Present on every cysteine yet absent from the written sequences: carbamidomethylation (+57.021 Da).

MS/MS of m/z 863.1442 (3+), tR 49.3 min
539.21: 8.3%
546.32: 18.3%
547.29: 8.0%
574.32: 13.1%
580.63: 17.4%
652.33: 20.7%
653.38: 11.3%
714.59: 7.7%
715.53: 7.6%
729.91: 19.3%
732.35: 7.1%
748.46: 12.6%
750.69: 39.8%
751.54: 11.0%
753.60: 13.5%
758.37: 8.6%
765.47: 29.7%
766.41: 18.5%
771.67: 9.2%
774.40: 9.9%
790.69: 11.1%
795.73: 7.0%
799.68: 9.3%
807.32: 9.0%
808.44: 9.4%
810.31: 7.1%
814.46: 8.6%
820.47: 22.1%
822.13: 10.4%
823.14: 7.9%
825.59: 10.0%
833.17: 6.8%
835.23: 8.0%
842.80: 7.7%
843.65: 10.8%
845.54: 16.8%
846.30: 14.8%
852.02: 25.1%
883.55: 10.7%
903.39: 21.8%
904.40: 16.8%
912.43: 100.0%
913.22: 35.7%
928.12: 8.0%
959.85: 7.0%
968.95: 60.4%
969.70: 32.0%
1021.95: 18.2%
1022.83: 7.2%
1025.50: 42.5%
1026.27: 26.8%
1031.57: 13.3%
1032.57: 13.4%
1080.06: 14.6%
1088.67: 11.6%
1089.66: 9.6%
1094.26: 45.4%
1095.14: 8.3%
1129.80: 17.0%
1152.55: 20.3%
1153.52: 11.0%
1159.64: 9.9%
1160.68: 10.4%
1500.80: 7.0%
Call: NSEAHLLPILPKDKKEVEIREE, highly likely
PTMs: none
Mass error: +3.5 ppm
Explained intensity: 47%
Bond coverage: 11 of 21
Taxon: Homo sapiens
Observed mass: 2586.411 Da
Order not shown by the fragments: N1-H5, P8-I9, P11-D13, V17-E18, I19-E21
Assignments: 539.21 b5, 546.32 y4, 547.29 y4 isotope, 580.63 y9++, 652.33 b6, 653.38 b6 isotope, 748.46 b7-NH3, 750.69 y12++, 765.47 b7, 766.41 b7 isotope, 774.40 y6, 807.32 y13++, 814.46 b21+++, 903.39 y7, 912.43 y15++, 968.95 y16++, 1021.95 b18++, 1025.50 y17++, 1031.57 y8, 1088.67 b10, 1089.66 b10 isotope, 1159.64 y9

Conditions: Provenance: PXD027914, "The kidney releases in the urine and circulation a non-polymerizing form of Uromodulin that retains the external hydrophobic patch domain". Species of origin: Homo sapiens. Conditions of this sample: method: Orbitrap Fusion Lumos, chymotrypsin digest, CID. Digested with chymotrypsin. Fragmentation method: CID. Fragment m/z values are accurate only to about 0.5.